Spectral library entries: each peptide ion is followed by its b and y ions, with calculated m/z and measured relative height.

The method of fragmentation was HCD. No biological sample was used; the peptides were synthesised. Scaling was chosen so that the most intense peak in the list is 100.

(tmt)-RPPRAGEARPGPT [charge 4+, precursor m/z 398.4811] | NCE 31
193.639	100	b1++
217.118	46	y2+
246.164	19	b4+++
274.140	8	y3+
288.850	4	b6+++
331.865	35	b7+++
355.544	4	b8+++
371.193	15	y4+
386.271	8	b1+
407.577	38	b9+++
458.935	50	b11+++
497.293	12	b7++
532.812	4	b8++
554.797	8	y11++
598.331	8	y6+
603.323	42	y12++

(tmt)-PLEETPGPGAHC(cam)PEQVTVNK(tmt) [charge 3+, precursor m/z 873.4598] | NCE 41
327.223	2	b1+
376.276	58	y1+
440.307	38	b2+
490.319	85	y2+
569.350	62	b3+
589.387	42	y3+
658.346	14	b11++
690.435	64	y4+
698.392	87	b4+
738.361	3	b12++
789.503	24	y5+
799.440	100	b5+
851.409	2	b14++
896.493	3	b6+
910.470	2	y15++
917.562	10	y6+
953.514	35	b7+
1046.604	3	y7+
1050.567	2	b8+
1107.588	17	b9+
1143.657	21	y8+
1178.625	25	b10+
1303.688	2	y9+

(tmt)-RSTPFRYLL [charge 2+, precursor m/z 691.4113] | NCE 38
132.102	7	y1+
245.186	19	y2+
386.271	41	b1+
409.740	7	b5++
473.303	7	b2+
487.790	100	b6++
564.350	9	y4+
569.322	22	b7++
574.351	10	b3+
625.864	53	b8++
808.472	28	y6+
818.472	12	b5+
909.519	14	y7+
996.551	47	y8+

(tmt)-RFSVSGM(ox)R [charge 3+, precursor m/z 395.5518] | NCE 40
175.119	100	y1+
193.639	60	b1++
267.173	28	b2++
310.690	32	b3++
360.224	12	b4++
379.176	2	y3+
386.271	10	b1+
403.740	32	b5++
432.250	44	b6++
466.208	8	y4+
533.340	6	b2+
620.372	10	b3+
863.494	10	b6+

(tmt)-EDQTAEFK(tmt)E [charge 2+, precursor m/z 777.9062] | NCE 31
359.213	28	b1+
474.240	100	b2+
505.318	24	y2+
602.298	18	b3+
652.387	43	y3+
703.346	27	b4+
704.380	94	b8++
774.383	18	b5+
781.429	20	y4+
852.466	23	y5+
903.426	35	b6+
953.514	21	y6+
1050.494	12	b7+
1081.573	49	y7+
1196.600	23	y8+

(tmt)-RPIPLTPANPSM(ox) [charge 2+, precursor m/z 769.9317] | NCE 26
166.053	15	y1+
253.085	12	y2+
350.138	95	y3+
386.271	16	b1+
454.300	3	b6++
464.181	15	y4+
538.345	9	b8++
595.366	63	b9++
596.408	21	b3+
632.271	33	y6+
643.893	14	b10++
687.409	48	b11++
733.319	11	y7+
806.545	11	b5+
907.593	46	b6+
943.455	11	y9+
1075.682	18	b8+
1153.592	5	y11+
1189.725	100	b9+
1373.810	6	b11+

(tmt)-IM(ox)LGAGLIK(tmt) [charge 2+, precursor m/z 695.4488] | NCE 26
343.254	97	b1+
376.276	100	y1+
489.360	36	y2+
490.290	28	b2+
602.444	8	y3+
603.374	37	b3+
659.465	38	y4+
660.395	19	b4+
730.502	21	y5+
731.432	20	b5+
787.524	65	y6+
900.608	28	y7+
901.538	35	b7+
1014.622	84	b8+
1047.643	54	y8+

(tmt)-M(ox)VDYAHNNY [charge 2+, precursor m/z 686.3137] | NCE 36
182.081	4	y1+
296.124	5	y2+
377.206	13	b1+
410.167	5	y3+
476.274	7	b2+
481.734	26	b6++
538.755	21	b7++
547.226	19	y4+
591.301	55	b3+
595.777	4	b8++
618.263	3	y5+
754.364	54	b4+
781.326	2	y6+
825.401	100	b5+
962.460	2	b6+

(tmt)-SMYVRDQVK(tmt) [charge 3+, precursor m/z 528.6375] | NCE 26
376.276	63	y1+
433.741	45	b5++
448.243	12	b2+
475.344	27	y2+
491.255	100	b6++
555.284	11	b7++
603.403	47	y3+
604.818	29	b8++
611.306	51	b3+
634.355	21	y8++
710.374	40	b4+
718.430	40	y4+

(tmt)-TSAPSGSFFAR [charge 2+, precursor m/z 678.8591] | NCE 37
175.119	97	y1+
246.156	11	y2+
331.218	47	b1+
393.224	9	y3+
418.250	64	b2+
434.719	4	y8++
489.287	89	b3+
540.293	7	y4+
586.340	3	b4+
627.325	5	y5+
673.372	14	b5+
684.346	11	y6+
730.393	21	b6+
771.378	12	y7+
817.425	72	b7+
868.431	100	y8+
939.468	35	y9+
964.494	57	b8+
1026.500	71	y10+
1111.562	22	b9+
1182.599	29	b10+

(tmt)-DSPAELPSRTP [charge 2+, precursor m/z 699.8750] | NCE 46
116.071	14	y1+
217.118	8	y2+
345.197	48	b1+
432.229	28	b2+
460.251	4	y4+
529.282	6	b3+
557.304	14	y5+
591.819	3	b9++
600.319	36	b4+
670.388	16	y6+
729.362	100	b5+
842.446	23	b6+
870.468	7	y8+
967.521	14	y9+
1054.553	30	y10+

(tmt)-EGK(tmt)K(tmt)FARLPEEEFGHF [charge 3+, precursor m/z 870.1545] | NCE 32
166.086	2	y1+
303.145	48	y2+
359.213	7	b1+
360.167	22	y3+
507.235	13	y4+
565.879	3	b4++
636.278	5	y5+
639.413	3	b5++
674.931	3	b6++
752.982	13	b7++
765.320	4	y6+
773.492	2	b3+
809.524	7	b8++
922.572	14	b10++
987.093	16	b11++
991.416	5	y8+
1051.614	40	b12++
1125.148	26	b13++
1125.625	26	y15++
1153.659	100	b14++